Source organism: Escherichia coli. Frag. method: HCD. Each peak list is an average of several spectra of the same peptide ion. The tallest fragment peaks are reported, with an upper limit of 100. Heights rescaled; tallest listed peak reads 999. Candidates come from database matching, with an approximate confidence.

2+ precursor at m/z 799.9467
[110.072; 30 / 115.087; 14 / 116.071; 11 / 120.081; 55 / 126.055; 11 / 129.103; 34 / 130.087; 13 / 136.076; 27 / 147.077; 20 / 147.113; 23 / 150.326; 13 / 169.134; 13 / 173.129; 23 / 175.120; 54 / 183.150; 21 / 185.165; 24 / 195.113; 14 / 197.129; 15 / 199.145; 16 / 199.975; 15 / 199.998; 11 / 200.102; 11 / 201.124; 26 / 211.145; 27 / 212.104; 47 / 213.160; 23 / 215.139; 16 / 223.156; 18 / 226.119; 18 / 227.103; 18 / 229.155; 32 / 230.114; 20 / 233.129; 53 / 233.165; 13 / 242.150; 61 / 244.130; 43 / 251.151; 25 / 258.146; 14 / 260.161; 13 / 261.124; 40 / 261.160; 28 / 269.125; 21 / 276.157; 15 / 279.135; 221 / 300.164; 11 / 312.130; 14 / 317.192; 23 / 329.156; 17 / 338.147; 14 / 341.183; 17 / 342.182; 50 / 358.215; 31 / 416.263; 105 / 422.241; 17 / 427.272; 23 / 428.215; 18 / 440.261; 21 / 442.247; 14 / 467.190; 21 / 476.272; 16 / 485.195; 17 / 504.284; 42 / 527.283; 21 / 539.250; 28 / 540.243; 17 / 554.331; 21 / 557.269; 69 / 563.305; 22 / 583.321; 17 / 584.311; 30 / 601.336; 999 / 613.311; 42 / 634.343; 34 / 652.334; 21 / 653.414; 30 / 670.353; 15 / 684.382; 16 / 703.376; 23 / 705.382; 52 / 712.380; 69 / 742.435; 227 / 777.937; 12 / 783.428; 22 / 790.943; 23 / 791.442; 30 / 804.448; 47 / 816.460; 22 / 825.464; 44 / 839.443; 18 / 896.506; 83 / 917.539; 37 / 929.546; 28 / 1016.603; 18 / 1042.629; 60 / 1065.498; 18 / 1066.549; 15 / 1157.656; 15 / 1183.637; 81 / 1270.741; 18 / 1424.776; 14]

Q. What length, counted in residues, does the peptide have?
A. 15 residues in total.

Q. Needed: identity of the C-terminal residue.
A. Arginine (R)

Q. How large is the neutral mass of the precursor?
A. 1597.879 Da, from (m/z − 1.00728) × 2.

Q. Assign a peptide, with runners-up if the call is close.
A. DGRLDILIATDVAAR - 99%

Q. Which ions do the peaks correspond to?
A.
- 742.435: y14++
- 416.263: y4
- 1183.637: b11
- 557.269: b5
- 242.150: int VAA
- 1042.629: y10
- 175.120: y1
- 791.442: p-NH3++
- 929.546: y9
- 790.943: p-H2O++
- 703.376: y7
- 317.192: y3
- 816.460: y8
- 1270.741: y12
- 540.243: b5-NH3
- 583.321: b11-H2O++
- 329.156: b3
- 1157.656: y11
- 670.353: b6
- 1424.776: b14
- 442.247: int GRLD
- 312.130: b3-NH3
- 300.164: y3-NH3

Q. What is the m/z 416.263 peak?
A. Peak at m/z 416.263, assigned y4: the last 4 residues (VAAR), charge 1+.